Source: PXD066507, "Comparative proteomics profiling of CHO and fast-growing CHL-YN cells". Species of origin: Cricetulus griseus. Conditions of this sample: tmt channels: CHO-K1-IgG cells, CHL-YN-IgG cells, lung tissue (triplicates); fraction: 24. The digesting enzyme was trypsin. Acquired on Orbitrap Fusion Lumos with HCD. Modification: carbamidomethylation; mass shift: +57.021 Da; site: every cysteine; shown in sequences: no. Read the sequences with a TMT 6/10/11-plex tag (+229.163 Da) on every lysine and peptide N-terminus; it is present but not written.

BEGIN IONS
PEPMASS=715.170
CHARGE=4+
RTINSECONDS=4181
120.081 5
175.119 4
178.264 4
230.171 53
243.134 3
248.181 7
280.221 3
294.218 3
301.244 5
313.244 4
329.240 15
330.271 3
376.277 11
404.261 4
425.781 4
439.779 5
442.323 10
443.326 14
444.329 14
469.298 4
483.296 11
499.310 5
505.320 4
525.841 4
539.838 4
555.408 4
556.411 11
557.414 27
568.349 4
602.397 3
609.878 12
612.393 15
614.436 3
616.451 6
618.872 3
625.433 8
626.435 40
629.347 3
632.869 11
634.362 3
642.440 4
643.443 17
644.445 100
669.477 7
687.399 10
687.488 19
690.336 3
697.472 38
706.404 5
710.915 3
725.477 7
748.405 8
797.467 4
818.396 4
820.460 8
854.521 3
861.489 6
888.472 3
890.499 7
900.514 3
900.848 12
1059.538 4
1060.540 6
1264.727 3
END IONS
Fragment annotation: {"y1": 376.277, "y2": 505.320, "y3": 634.362, "y4": 748.405, "y5": 861.489, "y6++": 609.878, "y9++": 797.467, "y11++": 890.499, "b1++": 294.218, "b3++": 404.261, "b4++": 439.779, "b5++": 483.296, "b6++": 539.838, "b7++": 568.349, "b8": 1264.727, "b8++": 632.869, "b9++": 706.404, "b11++": 820.460, "precursor-NH3++++": 710.915, "F immonium": 120.081, "cleaved tag": 230.171}
Possible sequences: {"KYGASIGEFLDKLNEEK": "very high"}
Modified residues: only the fixed ones
Monoisotopic mass: 2856.6408 Da
Explained intensity: 27%
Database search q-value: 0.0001
Neutral mass: 2856.651 Da